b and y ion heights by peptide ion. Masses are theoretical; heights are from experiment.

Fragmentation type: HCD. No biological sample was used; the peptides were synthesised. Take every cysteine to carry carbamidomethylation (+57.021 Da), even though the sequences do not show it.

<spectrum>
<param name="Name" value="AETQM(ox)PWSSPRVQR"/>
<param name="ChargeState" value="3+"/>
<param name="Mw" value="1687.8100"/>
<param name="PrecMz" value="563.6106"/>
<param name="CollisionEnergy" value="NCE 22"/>
<x>201.087 302.135 371.720 415.236 430.193 508.275 556.802 577.229 630.319 694.349 744.872 809.394</x>
<I>31 7 5 5 3 2 100 13 53 28 81 2</I>
<label>"b2" "b3" "y6++" "y7++" "b4" "y8++" "y9++" "b5" "y10++" "y11++" "y12++" "y13++"</label>
</spectrum>

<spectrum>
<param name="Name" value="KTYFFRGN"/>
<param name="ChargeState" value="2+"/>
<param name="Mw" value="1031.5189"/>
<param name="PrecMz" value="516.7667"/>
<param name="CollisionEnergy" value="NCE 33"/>
<x>133.061 230.150 346.183 493.252 640.320 803.383 904.431</x>
<I>19 16 3 23 45 90 100</I>
<label>"y1" "b2" "y3" "y4" "y5" "y6" "y7"</label>
</spectrum>

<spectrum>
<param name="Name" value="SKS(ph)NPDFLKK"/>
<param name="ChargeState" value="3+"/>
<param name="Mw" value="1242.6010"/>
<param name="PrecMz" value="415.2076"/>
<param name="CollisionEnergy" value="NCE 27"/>
<x>147.113 194.650 216.134 249.091 268.184 275.208 355.131 374.224 388.292 428.665 431.245 497.176 514.744 535.360 549.255 578.792 650.387 709.255 747.440 856.324 969.408</x>
<I>27 4 34 2 44 37 27 70 38 2 5 20 3 100 3 3 33 22 18 2 3</I>
<label>"y1" "y3++" "b2" "b4++" "y4++" "y2" "b6++" "y6++" "y3" "b7++" "y7++" "b4" "y8++" "y4" "b9++" "y9++" "y5" "b6" "y6" "b7" "b8"</label>
</spectrum>

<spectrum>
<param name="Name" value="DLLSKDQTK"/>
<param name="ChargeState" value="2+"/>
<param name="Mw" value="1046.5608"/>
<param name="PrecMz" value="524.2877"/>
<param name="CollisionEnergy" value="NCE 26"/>
<x>147.113 229.118 248.160 342.202 353.690 376.219 410.232 429.234 466.774 491.246 619.341 672.356 706.373 800.415 819.457 901.463</x>
<I>10 67 7 14 4 10 79 7 34 16 19 12 100 4 61 5</I>
<label>"y1" "b2" "y2" "b3" "y6++" "y3" "y7++" "b4" "y8++" "y4" "y5" "b6" "y6" "b7" "y7" "b8"</label>
</spectrum>

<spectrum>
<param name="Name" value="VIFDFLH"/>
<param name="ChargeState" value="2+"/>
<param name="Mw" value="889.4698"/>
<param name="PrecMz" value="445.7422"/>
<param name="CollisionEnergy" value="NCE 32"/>
<x>156.077 213.160 269.161 416.229 531.256 678.325 791.409</x>
<I>100 16 25 14 12 47 7</I>
<label>"y1" "b2" "y2" "y3" "y4" "y5" "y6"</label>
</spectrum>

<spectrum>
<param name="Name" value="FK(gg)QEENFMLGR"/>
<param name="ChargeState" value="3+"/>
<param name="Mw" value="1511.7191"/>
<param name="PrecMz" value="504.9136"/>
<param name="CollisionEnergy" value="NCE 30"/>
<x>175.119 232.140 238.636 312.170 324.161 345.224 388.682 390.214 433.713 445.704 476.265 518.272 519.238 623.333 647.315 737.376 776.357 866.419 890.400 1037.469</x>
<I>12 29 2 4 1 100 1 11 4 3 95 10 6 38 11 23 11 12 15 5</I>
<label>"y1" "y2" "y4++" "y5++" "b4++" "y3" "b5++" "b2" "y7++" "b6++" "y4" "b3" "b7++" "y5" "b4" "y6" "b5" "y7" "b6" "b7"</label>
</spectrum>

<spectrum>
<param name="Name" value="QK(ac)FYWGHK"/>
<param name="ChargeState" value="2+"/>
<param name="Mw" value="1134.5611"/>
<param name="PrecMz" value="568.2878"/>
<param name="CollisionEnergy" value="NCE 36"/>
<x>147.113 284.172 299.171 341.193 419.206 446.240 495.235 504.259 527.273 609.303 690.336 837.404 852.404 989.463 1007.510</x>
<I>33 80 26 93 3 11 21 2 94 2 75 100 3 8 12</I>
<label>"y1" "y2" "b2" "y3" "y6++" "b3" "b7++" "y7++" "y4" "b4" "y5" "y6" "b6" "b7" "y7"</label>
</spectrum>

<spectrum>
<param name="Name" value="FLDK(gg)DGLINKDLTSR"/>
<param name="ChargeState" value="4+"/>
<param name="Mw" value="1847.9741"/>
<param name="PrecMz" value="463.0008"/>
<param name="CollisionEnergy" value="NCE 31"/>
<x>175.119 261.160 262.151 360.206 363.199 367.179 376.187 417.227 473.769 476.283 558.822 567.976 591.310 616.336 618.325 687.357 719.405 737.405 790.373 794.422 794.918 833.448 903.457 946.532</x>
<I>17 37 16 26 45 4 7 79 81 58 69 12 100 84 5 5 40 9 7 6 15 45 5 7</I>
<label>"y1" "b2" "y2" "y6++" "y3" "b5++" "b3" "y7++" "y8++" "y4" "y10++" "y14+++" "y5" "y11++" "b4" "b11++" "y6" "y12++" "b6" "b13++" "y13++" "y7" "b7" "y8"</label>
</spectrum>

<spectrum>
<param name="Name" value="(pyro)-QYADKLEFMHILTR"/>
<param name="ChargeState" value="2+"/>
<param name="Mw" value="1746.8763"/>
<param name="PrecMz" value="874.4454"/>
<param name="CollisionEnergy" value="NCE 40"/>
<x>175.119 275.103 276.167 346.140 389.251 461.167 502.335 639.394 644.366 702.346 770.434 831.388 917.503 1046.545 1159.629 1287.724</x>
<I>60 11 25 10 46 6 35 45 6 25 42 7 64 100 73 13</I>
<label>"y1" "b2" "y2" "b3" "y3" "b4" "y4" "y5" "y10++" "b6" "y6" "b7" "y7" "y8" "y9" "y10"</label>
</spectrum>